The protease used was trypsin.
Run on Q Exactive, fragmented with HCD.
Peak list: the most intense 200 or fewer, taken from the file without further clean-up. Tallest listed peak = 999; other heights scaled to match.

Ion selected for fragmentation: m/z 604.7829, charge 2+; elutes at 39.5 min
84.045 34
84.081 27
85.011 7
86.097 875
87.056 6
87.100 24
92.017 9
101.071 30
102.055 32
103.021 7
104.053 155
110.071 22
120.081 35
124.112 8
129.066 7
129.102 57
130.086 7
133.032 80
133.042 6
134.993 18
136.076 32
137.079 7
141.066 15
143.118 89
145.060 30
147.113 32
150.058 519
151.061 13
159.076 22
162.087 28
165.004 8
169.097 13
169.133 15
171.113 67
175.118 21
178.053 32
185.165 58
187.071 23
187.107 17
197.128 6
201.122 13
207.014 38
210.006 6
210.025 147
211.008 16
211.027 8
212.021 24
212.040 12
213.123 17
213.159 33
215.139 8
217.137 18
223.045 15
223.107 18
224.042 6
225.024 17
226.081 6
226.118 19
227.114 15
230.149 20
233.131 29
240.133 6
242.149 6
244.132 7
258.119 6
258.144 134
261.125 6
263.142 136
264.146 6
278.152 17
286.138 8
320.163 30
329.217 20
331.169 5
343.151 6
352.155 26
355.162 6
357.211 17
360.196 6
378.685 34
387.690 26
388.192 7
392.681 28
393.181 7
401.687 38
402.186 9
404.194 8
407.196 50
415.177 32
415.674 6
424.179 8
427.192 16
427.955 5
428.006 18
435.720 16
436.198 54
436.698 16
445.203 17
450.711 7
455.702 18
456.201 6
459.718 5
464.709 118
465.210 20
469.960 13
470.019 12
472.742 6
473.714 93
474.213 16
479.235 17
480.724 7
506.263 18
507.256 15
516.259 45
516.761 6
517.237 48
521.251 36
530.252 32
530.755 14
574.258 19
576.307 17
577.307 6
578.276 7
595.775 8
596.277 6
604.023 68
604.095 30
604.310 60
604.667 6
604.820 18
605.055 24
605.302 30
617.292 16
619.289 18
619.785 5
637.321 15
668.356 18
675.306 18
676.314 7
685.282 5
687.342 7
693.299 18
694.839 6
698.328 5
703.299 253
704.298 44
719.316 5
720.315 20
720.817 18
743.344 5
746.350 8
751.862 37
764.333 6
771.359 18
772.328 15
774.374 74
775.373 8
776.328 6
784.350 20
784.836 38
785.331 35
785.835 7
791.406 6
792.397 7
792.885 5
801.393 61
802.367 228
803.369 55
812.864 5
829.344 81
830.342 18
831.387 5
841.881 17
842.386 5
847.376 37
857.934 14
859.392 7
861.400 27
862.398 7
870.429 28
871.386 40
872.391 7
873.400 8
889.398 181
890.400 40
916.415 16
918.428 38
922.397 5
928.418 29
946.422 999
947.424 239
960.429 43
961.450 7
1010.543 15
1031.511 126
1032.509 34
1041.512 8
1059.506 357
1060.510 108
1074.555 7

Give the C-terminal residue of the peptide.
That is methionine (M).

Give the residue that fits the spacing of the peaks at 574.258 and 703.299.
The two peaks differ by 129.041; this matches glutamate (E), residue mass 129.043.

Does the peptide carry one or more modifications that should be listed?
Nope.

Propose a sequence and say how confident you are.
* SRSGEGEVSGLM (confidence 0.99)

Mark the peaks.
150.058: y1, 263.142: y2, 320.163: y3, 407.196: y4, 506.263: y5, 331.169: b3, 517.237: b5, 574.258: b6, 703.299: b7, 352.155: b7 2+, 802.367: b8, 401.687: b8 2+, 889.398: b9, 445.203: b9 2+, 946.422: b10, 473.714: b10 2+, 1059.506: b11, 530.252: b11 2+, 617.292: y6-H2O, 227.114: b2-NH3, 685.282: b7-H2O, 343.151: b7-H2O 2+, 784.350: b8-H2O, 392.681: b8-H2O 2+, 871.386: b9-H2O, 436.198: b9-H2O 2+, 928.418: b10-H2O, 464.709: b10-H2O 2+, 521.251: b11-H2O 2+, 675.306: a7, 774.374: a8, 861.400: a9, 918.428: a10, 1031.511: a11, 595.775: precursor-H2O 2+, 143.118: int GL-CO, 145.060: int SG, 159.076: int GE-CO, 169.097: int VS-H2O, 171.113: int GL, 187.071: int GE, 187.107: int VS, 240.133: int SGL-H2O, 258.144: int SGL, 286.138: int GEV, 357.211: int VSGL, 84.045: imm(E-H2O), 86.097: imm(L/I), 102.055: imm(E), 104.053: imm(M), 87.100: imm(L/I) isotope, 151.061: y1 isotope, 264.146: y2 isotope, 393.181: b8-H2O 2+ isotope, 402.186: b8 2+ isotope, 436.698: b9-H2O 2+ isotope, 465.210: b10-H2O 2+ isotope, 474.213: b10 2+ isotope, 530.755: b11 2+ isotope, 596.277: precursor-H2O 2+ isotope, 676.314: a7 isotope, 704.298: b7 isotope, 775.373: a8 isotope, 803.369: b8 isotope, 862.398: a9 isotope, 872.391: b9-H2O isotope, 873.400: b9-H2O 2nd isotope, 890.400: b9 isotope, 947.424: b10 isotope, 1032.509: a11 isotope, 1060.510: b11 isotope

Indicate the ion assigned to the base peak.
m/z: 946.422 | Ion: b10 | Description: the first 10 residues (SRSGEGEVSG), charge 1+

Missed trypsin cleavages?
The count is 1, after R2.